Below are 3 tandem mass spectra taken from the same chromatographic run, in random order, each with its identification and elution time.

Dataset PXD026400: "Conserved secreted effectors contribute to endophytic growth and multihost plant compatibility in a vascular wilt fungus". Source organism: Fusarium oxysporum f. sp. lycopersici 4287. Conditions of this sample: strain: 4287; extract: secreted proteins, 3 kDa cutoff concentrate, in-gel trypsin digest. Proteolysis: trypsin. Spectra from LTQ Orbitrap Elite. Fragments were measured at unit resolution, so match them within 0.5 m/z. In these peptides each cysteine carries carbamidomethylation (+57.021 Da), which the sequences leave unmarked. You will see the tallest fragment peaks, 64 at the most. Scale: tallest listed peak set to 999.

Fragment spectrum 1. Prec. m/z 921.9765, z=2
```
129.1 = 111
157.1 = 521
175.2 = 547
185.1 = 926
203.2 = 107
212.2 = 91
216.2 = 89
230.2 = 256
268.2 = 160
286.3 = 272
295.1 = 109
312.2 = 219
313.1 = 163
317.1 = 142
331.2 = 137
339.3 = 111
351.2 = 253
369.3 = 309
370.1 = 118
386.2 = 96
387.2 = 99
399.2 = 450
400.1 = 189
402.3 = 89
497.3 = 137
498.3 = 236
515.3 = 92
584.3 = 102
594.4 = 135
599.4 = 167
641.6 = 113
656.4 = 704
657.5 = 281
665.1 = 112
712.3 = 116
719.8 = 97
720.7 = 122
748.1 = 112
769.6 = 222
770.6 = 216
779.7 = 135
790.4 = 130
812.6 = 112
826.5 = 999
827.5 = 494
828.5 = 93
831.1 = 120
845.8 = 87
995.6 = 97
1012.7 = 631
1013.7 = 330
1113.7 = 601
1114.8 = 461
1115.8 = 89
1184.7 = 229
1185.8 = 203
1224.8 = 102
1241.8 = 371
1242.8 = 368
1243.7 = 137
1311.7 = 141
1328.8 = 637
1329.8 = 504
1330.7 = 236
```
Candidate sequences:
1. ALTTQSGATWGLGTVSHR, 99%
Peak identities: 157.1 a2 or y1-H2O, 175.2 y1, 185.1 b2, 268.2 b3-H2O, 286.3 b3, 312.2 y2, 369.3 b4-H2O, 387.2 b4, 399.2 y3, 497.3 b5-H2O, 498.3 y4 or b5-NH3, 515.3 b5, 584.3 b6-H2O, 599.4 y5, 656.4 y6, 657.5 y6+i, 665.1 y13²⁺, 769.6 y7, 779.7 y15²⁺, 826.5 y8, 827.5 y8+i, 995.6 y9-NH3, 1012.7 y9, 1013.7 y9+i, 1113.7 y10, 1114.8 y10+i, 1184.7 y11, 1185.8 y11+i, 1241.8 y12, 1311.7 y13-NH3, 1328.8 y13, 1329.8 y13+i
Recorded at 52.8 min

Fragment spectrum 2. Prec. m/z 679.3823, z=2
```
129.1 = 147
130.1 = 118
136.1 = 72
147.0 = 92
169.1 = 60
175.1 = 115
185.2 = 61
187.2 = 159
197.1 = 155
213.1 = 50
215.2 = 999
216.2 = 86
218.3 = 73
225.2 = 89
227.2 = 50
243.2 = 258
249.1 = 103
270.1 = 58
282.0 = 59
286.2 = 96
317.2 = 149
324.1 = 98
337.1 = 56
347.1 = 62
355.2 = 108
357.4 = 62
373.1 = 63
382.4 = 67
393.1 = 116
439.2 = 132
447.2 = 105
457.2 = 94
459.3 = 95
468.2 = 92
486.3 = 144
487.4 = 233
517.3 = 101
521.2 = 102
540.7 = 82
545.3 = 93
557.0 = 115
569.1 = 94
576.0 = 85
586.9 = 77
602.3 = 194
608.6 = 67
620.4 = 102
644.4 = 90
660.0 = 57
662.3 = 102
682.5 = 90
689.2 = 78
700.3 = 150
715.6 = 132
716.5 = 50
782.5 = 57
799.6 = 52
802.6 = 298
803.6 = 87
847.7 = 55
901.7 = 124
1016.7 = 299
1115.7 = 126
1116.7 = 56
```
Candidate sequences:
1. EIVDVSLDGLVAK, 99%
Peak identities: 129.1 y1-H2O, 147.0 y1, 215.2 a2, 218.3 y2, 225.2 b2-H2O, 243.2 b2, 317.2 y3, 439.2 b4-H2O, 457.2 b4, 487.4 y5, 602.3 y6, 715.6 y7, 716.5 y7+i, 802.6 y8, 803.6 y8+i, 901.7 y9, 1016.7 y10, 1115.7 y11, 1116.7 y11+i
Recorded at 87.8 min

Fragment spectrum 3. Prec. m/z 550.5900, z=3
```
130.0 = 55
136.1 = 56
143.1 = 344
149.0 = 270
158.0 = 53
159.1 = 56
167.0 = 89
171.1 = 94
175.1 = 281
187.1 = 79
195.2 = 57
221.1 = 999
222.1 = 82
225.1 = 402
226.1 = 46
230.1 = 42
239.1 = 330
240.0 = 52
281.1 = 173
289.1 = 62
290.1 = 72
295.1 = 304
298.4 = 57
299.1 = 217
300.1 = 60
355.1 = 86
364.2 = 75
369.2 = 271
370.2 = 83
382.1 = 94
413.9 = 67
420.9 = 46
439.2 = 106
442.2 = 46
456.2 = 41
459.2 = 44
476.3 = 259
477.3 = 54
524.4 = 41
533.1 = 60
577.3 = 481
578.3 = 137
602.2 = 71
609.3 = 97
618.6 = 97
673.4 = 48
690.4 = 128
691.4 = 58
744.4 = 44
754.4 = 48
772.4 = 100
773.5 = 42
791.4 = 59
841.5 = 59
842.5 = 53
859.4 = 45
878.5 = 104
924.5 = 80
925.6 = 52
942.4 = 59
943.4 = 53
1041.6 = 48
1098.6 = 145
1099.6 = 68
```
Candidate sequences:
1. AVDEHGYSTLTWDR, 99%
Peak identities: 136.1 immonium Y, 143.1 a2, 159.1 immonium W, 171.1 b2, 175.1 y1, 239.1 y3²⁺, 289.1 y4²⁺, 290.1 y2, 459.2 y3-NH3, 476.3 y3, 477.3 y3+i, 577.3 y4, 578.3 y4+i, 609.3 b6, 618.6 y10²⁺, 673.4 y5-NH3, 690.4 y5, 691.4 y5+i, 754.4 b7-H2O, 772.4 b7, 791.4 y6, 841.5 b8-H2O, 859.4 b8, 878.5 y7, 942.4 b9-H2O, 1041.6 y8, 1098.6 y9, 1099.6 y9+i
Recorded at 48.7 min